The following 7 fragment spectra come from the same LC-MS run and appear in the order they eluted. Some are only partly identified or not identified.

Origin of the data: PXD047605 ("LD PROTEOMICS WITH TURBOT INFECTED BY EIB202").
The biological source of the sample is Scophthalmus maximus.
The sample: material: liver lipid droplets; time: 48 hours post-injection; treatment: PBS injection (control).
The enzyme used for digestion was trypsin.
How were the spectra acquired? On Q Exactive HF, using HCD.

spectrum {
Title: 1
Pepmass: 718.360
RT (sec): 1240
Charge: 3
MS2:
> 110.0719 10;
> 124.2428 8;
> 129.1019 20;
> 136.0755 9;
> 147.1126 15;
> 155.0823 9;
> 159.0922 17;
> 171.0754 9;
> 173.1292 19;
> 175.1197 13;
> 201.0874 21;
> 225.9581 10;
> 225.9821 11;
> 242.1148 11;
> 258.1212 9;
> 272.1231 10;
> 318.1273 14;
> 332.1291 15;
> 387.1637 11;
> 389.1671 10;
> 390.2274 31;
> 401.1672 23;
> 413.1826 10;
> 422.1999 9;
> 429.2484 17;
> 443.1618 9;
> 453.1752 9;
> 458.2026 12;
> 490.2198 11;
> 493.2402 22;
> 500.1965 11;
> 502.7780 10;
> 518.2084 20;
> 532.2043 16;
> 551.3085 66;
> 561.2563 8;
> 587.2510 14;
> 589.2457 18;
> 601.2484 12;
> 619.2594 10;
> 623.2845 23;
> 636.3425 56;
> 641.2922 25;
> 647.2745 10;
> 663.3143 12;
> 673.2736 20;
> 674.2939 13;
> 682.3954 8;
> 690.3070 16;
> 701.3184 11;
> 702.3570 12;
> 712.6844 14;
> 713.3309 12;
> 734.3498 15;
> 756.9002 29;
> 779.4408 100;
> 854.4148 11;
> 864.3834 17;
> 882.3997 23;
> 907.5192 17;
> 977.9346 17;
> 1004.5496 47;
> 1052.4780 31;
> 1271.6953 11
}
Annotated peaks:
147.11	y(1) +K
429.25	y(5)
682.40	y(8) +GPV
779.44	y(9) +P
390.23	y(9)^2
907.52	y(11) +GA
1004.55	y(12) +P
502.78	y(12)^2
551.31	y(13)^2 +P
1271.70	y(15) +P[+15.9949]G
636.34	y(15)^2
756.90	y(18)^2 +P[+15.9949]GA
641.29	b(8)
882.40	b(11) +P[+15.9949]GA
1052.48	b(13) +P[+15.9949]G
129.10	y(1)-18
623.28	b(8)-18
864.38	b(11)-18
712.68	precursor-17^3
155.08	int GP
171.08	int P[+15.9949]G
242.11	int GAP[+15.9949]
493.24	int P[+15.9949]GPPGA
Match: GETGPAGAP[+15.9949]GAP[+15.9949]GPPGAPGPVGPAGK - about even, 40%
Precursor neutral mass: 2152.058 Da

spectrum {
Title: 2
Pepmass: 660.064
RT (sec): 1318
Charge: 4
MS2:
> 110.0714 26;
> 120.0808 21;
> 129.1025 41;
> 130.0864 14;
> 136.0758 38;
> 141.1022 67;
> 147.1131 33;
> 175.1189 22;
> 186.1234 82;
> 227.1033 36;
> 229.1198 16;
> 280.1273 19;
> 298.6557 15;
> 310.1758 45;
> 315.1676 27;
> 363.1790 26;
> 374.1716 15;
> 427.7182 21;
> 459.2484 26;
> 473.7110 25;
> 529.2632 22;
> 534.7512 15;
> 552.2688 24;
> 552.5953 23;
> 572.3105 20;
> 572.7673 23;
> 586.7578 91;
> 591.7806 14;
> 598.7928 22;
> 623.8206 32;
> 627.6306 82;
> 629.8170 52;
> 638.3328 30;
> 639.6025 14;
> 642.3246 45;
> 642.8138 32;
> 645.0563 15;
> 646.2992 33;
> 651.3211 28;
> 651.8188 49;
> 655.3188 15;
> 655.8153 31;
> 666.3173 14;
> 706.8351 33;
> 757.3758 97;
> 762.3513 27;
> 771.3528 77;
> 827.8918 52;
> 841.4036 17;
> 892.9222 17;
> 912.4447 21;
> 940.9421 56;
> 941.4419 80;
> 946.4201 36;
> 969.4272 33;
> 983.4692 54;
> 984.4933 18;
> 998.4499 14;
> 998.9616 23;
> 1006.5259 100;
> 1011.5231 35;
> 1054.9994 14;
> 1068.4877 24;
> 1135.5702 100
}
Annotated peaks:
175.12	y(1) +R
459.25	y(3) +HF
298.66	y(4)^2 +H
363.18	y(5)^2 +E
969.43	y(7) +ED
1068.49	y(8) +V
534.75	y(8)^2
598.79	y(9)^2 +K
706.84	y(11)^2 +ES
771.35	y(12)^2 +E
827.89	y(13)^2 +I
552.27	y(13)^3
940.94	y(15)^2 +PE
627.63	y(15)^3
998.45	y(16)^2 +D
1055.00	y(17)^2 +I
315.17	b(2) +KE[+57.0215]
529.26	b(4) +DV
757.38	b(6) +ID
427.72	b(7)^2 +P
983.47	b(8) +E
762.35	y(12)-18^2
655.82	precursor-17^4
110.07	immonium H
120.08	immonium F
941.44	y(15)^2 13C
Match: KE[+57.0215]DVIDPEIEESKVEDEHHFR - about even, 40%; or K[+57.0215]EDVIDPEIEESKVEDEHHFR - less likely, 25%; or KED[+57.0215]VIDPEIEESKVEDEHHFR - less likely, 10%; or [+57.0215]-KEDVIDPEIEESKVEDEHHFR - less likely, 10%
Precursor neutral mass: 2636.227 Da

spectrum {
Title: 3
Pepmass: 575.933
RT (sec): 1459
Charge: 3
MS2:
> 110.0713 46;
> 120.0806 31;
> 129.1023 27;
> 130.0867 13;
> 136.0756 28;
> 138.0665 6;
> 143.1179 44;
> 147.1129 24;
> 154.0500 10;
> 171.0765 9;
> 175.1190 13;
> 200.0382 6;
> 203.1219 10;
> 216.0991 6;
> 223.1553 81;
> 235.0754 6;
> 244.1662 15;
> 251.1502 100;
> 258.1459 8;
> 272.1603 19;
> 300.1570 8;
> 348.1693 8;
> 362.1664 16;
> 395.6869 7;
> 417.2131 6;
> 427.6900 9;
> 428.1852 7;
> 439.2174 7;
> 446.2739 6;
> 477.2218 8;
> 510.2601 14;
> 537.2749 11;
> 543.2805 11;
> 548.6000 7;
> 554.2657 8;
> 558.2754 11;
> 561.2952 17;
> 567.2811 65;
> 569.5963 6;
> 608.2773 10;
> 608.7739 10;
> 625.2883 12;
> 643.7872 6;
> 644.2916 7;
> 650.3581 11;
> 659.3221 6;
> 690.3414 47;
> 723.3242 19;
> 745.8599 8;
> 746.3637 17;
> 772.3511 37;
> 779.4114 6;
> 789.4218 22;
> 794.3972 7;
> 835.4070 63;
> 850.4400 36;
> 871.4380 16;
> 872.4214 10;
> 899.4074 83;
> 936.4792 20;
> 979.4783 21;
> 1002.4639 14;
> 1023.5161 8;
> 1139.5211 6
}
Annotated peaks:
147.11	y(1) +K
439.22	y(3) +YE
510.26	y(4) +A
625.29	y(5) +D
772.35	y(6) +F
1002.46	y(8) +MV
1139.52	y(9) +H
745.86	y(12)^2 +THL
235.08	b(2) +SM[+15.9949]
723.32	b(6)
362.17	b(6)^2
427.69	b(7)^2 +M
477.22	b(8)^2 +V
643.79	b(11)^2 +FDA
129.10	y(1)-18
130.09	y(1)-17
258.15	y(2)-18
171.08	b(2)-64
554.27	precursor-64^3
569.60	precursor-18^3
110.07	immonium H
120.08	immonium F
136.08	immonium Y
644.29	b(11)^2 13C
746.36	y(12)^2 13C
Match: SM[+15.9949]THLHMVFDAYEK selected as M+1 - almost certain, 99%
Backbone bonds with an ion: 9 of 13 | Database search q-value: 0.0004 | Precursor neutral mass: 1724.777 Da (M+1 peak) | Order not fixed by the main ion series: S1-M2, T3-L5, Y12-E13

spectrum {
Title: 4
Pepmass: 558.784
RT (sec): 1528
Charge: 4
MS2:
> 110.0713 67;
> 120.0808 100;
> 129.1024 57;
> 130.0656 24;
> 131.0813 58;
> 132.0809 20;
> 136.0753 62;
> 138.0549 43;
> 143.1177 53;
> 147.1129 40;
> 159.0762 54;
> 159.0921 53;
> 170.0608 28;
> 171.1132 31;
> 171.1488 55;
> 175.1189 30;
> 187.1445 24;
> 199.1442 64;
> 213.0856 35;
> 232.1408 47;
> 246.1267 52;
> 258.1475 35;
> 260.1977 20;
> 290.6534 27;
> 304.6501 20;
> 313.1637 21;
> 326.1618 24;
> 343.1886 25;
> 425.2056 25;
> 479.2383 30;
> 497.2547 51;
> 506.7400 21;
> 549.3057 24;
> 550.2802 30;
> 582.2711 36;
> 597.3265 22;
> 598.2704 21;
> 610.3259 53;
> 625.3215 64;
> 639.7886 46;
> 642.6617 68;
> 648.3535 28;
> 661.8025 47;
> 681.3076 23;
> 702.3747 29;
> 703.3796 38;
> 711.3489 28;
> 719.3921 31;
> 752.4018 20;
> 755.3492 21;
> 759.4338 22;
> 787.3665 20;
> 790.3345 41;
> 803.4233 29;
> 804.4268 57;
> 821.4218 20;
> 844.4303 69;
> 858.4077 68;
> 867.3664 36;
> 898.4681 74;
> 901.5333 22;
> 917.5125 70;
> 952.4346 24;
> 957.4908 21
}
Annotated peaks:
175.12	y(1) +R
232.14	y(2) +G
497.25	y(5) +AHG
425.21	y(9)^2
506.74	y(10)^2 +Y
858.41	y(16)^2
642.66	y(18)^3 +PL
159.08	b(2) +SA
610.33	b(11)^2
752.40	b(7)-17
131.08	a(2)
110.07	immonium H
120.08	immonium F
136.08	immonium Y
Match: SAFPLRPSYSLYTGGHAHGGR selected as M+1 - more likely than not, 70%
Precursor neutral mass: 2231.107 Da (M+1 peak)

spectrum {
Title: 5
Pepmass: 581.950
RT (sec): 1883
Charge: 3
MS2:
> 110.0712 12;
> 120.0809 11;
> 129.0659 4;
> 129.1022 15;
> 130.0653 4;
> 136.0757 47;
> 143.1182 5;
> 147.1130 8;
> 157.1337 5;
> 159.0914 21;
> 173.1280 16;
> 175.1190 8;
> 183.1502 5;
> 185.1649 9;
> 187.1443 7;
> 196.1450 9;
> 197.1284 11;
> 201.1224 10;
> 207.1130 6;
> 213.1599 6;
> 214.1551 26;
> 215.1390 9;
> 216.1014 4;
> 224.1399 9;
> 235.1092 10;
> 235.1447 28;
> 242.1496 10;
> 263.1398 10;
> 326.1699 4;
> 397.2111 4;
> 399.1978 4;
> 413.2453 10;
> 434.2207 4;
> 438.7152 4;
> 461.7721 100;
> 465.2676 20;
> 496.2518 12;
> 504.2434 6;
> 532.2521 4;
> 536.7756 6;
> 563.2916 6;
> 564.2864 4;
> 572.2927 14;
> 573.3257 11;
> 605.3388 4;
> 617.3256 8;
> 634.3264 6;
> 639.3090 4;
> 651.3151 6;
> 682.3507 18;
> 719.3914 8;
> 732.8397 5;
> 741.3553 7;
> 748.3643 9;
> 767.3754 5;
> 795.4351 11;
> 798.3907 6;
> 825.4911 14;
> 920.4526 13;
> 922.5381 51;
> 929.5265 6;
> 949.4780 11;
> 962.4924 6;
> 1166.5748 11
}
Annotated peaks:
147.11	y(1) +K
399.20	y(3) +HD
496.25	y(4) +P
682.35	y(6) +VS
795.44	y(7) +I
1166.57	y(11)
741.36	y(13)^2 +WE
263.14	b(2) +VY
129.10	y(1)-18
639.31	y(12)-18^2
235.14	a(2)
110.07	immonium H
136.08	immonium Y
159.09	immonium W
Match: VYWEN[+0.9840]GAQIVSPHDK - highly likely, 85%
Backbone bonds with an ion: 7 of 14 | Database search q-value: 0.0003 | Precursor neutral mass: 1742.828 Da | Order not fixed by the main ion series: V1-Y2, W3-E4, N5-Q8, V10-S11, H13-D14

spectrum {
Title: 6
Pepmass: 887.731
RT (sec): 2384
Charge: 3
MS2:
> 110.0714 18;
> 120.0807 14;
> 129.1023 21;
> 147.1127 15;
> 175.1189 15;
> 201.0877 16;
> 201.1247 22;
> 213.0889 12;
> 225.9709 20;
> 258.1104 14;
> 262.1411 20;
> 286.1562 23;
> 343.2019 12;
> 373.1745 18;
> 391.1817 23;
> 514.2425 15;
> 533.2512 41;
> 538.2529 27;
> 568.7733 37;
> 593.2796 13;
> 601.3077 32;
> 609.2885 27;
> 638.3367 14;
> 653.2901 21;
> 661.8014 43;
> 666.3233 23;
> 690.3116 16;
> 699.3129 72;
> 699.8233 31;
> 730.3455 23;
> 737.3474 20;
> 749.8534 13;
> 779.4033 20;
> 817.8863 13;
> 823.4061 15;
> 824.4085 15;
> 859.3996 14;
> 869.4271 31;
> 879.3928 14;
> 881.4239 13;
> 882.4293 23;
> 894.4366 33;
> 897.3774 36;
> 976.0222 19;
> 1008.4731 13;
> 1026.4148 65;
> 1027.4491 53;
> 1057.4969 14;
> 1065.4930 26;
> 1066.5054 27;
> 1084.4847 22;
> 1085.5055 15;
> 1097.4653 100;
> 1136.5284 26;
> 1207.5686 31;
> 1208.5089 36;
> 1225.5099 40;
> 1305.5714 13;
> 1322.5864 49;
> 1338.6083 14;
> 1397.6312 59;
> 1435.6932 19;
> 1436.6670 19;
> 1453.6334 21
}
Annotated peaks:
147.11	y(1) +K
262.14	y(2) +D
391.18	y(3) +E
538.25	y(4) +F
609.29	y(5) +A
737.35	y(6) +Q
897.38	y(7) +C[+57.0215]
1026.41	y(8) +E
1097.47	y(9) +A
1225.51	y(10) +Q
1338.61	y(11) +L
1453.63	y(12) +D
201.09	b(2) +AE
666.32	b(6)
779.40	b(7) +L
894.44	b(8) +D
1065.49	b(10) +GN
533.25	b(10)^2
1136.53	b(11) +A
568.77	b(11)^2
1207.57	b(12) +A
1322.59	b(13) +D
661.80	b(13)^2
1435.69	b(14) +L
817.89	b(16)^2 +QA
882.43	b(17)^2 +E
129.10	y(1)-18
373.17	y(3)-18
1208.51	y(10)-17
1305.57	b(13)-17
653.29	b(13)-17^2
258.11	int AAD
110.07	immonium H
120.08	immonium F
1066.51	b(10) 13C
Match: AENTHILDGNAADLQAEC[+57.0215]QAFEDK selected as M+1 - almost certain, 99%
Backbone bonds with an ion: 18 of 23 | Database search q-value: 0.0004 | Precursor neutral mass: 2660.171 Da (M+1 peak) | Order not fixed by the main ion series: A1-E2, N3-I6, G9-N10

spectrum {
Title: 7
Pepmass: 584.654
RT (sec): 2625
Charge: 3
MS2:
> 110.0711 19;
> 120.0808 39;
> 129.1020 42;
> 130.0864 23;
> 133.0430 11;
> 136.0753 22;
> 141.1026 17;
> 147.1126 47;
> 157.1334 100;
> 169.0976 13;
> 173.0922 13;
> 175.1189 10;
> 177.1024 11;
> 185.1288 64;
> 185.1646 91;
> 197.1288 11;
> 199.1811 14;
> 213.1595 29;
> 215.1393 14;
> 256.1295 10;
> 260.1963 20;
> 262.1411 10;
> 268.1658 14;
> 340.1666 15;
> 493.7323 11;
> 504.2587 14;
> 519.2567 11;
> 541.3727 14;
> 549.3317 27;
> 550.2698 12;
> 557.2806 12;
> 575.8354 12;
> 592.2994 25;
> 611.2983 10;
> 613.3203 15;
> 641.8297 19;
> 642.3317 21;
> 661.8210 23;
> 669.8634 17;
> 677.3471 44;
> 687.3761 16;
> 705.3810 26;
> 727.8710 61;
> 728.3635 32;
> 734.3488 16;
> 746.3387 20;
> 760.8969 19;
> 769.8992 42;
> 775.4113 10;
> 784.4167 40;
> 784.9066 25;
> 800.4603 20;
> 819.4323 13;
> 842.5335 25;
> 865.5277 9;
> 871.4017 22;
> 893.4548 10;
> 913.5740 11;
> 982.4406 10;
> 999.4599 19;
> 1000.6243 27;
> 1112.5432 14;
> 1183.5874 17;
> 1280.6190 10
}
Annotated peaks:
147.11	y(1) +K
262.14	y(2) +D
519.26	y(4) +WA
734.35	y(6) +SQ
871.40	y(7) +H
999.46	y(8) +Q
1112.54	y(9) +L
1183.59	y(10) +A
592.30	y(10)^2
641.83	y(11)^2 +V
677.35	y(12)^2 +A
727.87	y(13)^2 +T
784.42	y(14)^2 +L
185.13	b(2) +AL
129.10	y(1)-18
130.09	y(1)-17
982.44	y(8)-17
775.41	y(14)-18^2
157.13	a(2)
110.07	immonium H
642.33	y(11)^2 13C
Match: ALLTAVALQHSQWADK - almost certain, 99%
Backbone bonds with an ion: 12 of 15 | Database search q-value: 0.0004 | Precursor neutral mass: 1750.940 Da | Order not fixed by the main ion series: A1-L2, S11-Q12, W13-A14